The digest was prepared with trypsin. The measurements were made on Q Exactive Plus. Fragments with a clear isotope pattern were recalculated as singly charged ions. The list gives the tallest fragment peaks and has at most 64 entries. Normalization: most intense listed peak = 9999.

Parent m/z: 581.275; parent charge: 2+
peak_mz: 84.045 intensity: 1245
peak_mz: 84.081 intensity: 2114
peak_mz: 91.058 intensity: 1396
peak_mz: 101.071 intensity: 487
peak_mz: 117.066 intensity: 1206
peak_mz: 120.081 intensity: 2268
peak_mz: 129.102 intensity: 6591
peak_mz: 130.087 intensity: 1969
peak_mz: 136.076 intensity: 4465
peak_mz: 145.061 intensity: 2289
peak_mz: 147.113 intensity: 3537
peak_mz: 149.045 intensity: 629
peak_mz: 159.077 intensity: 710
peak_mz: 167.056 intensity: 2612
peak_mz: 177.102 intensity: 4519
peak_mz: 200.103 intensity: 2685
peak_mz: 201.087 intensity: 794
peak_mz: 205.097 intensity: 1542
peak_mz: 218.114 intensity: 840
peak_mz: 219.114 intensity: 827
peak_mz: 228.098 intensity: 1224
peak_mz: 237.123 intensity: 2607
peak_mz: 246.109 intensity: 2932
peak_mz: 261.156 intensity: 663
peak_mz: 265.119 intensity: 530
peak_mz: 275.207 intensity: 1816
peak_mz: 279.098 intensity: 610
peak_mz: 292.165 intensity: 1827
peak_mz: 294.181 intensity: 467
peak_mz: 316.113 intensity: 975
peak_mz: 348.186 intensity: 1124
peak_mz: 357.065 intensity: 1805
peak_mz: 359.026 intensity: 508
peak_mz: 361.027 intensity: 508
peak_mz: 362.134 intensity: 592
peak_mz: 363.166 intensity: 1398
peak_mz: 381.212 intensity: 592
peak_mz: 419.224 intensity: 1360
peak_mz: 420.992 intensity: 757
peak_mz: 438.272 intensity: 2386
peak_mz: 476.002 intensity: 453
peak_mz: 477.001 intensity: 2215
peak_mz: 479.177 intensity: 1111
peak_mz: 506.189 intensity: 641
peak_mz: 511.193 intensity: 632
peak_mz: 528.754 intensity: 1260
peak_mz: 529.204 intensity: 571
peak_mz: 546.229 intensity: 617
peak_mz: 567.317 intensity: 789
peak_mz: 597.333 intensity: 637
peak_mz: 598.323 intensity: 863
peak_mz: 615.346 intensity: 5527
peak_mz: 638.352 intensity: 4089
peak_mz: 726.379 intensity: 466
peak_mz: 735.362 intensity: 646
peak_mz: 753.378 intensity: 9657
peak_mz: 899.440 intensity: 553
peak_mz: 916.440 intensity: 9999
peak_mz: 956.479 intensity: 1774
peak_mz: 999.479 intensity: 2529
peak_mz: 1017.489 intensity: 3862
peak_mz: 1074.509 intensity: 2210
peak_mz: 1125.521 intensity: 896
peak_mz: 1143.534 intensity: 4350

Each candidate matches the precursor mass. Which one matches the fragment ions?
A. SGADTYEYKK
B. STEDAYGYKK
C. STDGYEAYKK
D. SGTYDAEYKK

Option D, SGTYDAEYKK.

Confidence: 99%
Assigned peaks:
mz,ion
84.05,immonium E-H2O
84.08,immonium K-NH3
117.07,a2+
129.10,y1-H2O+
130.09,y1-NH3+
136.08,immonium Y
145.06,b2+
147.11,y1+
159.08,internal-GT
201.09,internal-AE
218.11,a3+
228.10,b3-H2O+
237.12,internal-TY-CO
246.11,b3+
265.12,internal-TY
275.21,y2+
279.10,internal-YD
292.17,internal-YK
316.11,internal-DAE
438.27,y3+
479.18,internal-YDAE
506.19,b5-H2O+
528.75,y9-H2O++
567.32,y4+
638.35,y5+
735.36,y6-H2O+
753.38,y6+
916.44,y7+
999.48,y8-H2O+
1017.49,y8+
1074.51,y9+